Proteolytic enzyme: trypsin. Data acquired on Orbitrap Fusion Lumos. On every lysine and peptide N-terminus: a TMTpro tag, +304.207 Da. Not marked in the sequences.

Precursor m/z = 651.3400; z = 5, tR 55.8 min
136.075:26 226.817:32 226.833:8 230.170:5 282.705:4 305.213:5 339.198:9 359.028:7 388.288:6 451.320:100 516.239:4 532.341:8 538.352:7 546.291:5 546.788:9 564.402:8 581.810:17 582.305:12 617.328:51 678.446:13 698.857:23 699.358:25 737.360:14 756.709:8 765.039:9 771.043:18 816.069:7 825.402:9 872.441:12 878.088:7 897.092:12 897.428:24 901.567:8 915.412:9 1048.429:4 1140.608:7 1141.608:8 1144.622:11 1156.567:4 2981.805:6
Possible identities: {"RTDAQNTAAYIGN(deam)GDRAETYTGGLK": "85%"}
Modified residues: deamidation on N13
Chemical formula: C126[13C]14H224N36[15N]4O48
Calculated monoisotopic mass: 3251.6668 Da
Share of listed intensity explained: 68%
Cleavages seen: 13 of 24
Order not fixed by the main ion series: R1-D3, A4-T7, G12-E18
Ions assigned:
m/z 451.320: y1
m/z 617.328: b9++
m/z 136.075: imm Y
m/z 699.358: b10++ iso1
m/z 897.428: b23+++ iso1
m/z 698.857: b10++
m/z 771.043: b19+++
m/z 581.810: b8++
m/z 737.360: b18+++
m/z 678.446: y4
m/z 872.441: y14++
m/z 897.092: b23+++
m/z 339.198: b3++
m/z 825.402: b20+++
m/z 564.402: y2
m/z 878.088: b22+++
m/z 546.291: b7++
m/z 305.213: cleaved tag
m/z 282.705: y2++